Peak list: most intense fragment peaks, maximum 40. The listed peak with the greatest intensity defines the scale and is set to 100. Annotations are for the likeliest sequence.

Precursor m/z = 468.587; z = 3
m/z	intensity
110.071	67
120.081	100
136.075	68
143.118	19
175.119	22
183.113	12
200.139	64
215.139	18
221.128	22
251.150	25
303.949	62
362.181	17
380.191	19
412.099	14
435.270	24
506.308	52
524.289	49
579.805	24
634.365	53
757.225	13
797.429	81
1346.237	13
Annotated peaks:
- 175.119: y1
- 435.270: y3
- 506.308: y4
- 634.365: y5
- 797.429: y6
- 524.289: y8²⁺
- 579.805: y9-H2O²⁺
- 200.139: a2
- 251.150: int LH
- 362.181: int ELH-H2O
- 380.191: int ELH
- 110.071: H immonium
- 120.081: F immonium
- 136.075: Y immonium
Proposed sequence: NLELHYQAFLR
Confidence: 0.99
Bonds covered: 6 of 10
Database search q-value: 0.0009
Precursor neutral mass: 1402.739 Da
Residues the ladder does not order: N1-E3, L4-H5, F9-L10

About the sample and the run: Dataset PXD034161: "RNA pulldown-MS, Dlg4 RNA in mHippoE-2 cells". The sample was sourced from Mus musculus. Experimental condition: strain: mHippoE-2; material: hippocampal cell line lysate; extract: RNA pulldown, streptavidin-agarose, biotin elution. The digestion used trypsin. The instrument used was Q Exactive HF.